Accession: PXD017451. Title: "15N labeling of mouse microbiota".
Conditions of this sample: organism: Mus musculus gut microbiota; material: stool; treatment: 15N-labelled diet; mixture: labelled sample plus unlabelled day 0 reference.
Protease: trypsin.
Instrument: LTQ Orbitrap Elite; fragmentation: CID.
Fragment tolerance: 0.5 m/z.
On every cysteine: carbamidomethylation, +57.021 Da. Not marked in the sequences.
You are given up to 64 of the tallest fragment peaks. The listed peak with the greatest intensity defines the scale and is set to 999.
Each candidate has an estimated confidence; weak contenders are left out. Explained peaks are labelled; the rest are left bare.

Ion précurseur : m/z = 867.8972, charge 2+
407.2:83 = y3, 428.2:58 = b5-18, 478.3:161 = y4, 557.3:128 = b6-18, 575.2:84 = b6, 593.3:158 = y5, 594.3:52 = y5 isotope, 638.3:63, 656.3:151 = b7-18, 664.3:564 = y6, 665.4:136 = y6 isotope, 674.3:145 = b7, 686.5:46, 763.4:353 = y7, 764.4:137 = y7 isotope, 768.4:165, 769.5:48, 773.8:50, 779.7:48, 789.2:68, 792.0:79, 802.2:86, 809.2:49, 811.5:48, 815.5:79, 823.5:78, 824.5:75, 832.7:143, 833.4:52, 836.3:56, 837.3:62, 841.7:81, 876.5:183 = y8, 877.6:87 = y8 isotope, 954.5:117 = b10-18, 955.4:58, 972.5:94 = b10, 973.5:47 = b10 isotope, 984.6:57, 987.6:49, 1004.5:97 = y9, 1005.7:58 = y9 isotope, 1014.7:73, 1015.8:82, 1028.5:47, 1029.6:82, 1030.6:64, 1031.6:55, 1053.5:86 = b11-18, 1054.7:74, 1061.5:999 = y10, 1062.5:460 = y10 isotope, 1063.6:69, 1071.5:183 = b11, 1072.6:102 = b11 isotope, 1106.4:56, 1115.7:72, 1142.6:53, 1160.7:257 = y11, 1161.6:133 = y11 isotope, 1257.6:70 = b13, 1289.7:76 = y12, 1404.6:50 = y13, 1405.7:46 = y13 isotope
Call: SAGDDEVGQLVADAMEK
Probability correct: 99%
Alternative assignments: none close
Calculated monoisotopic mass: 1733.7778 Da
Mass error: +1.2 ppm
Cleavages seen: 11 of 16
Observed mass: 1733.780 Da
Specificity: one end was not made by the enzyme
Order taken from the database: S1-D4, M15-K17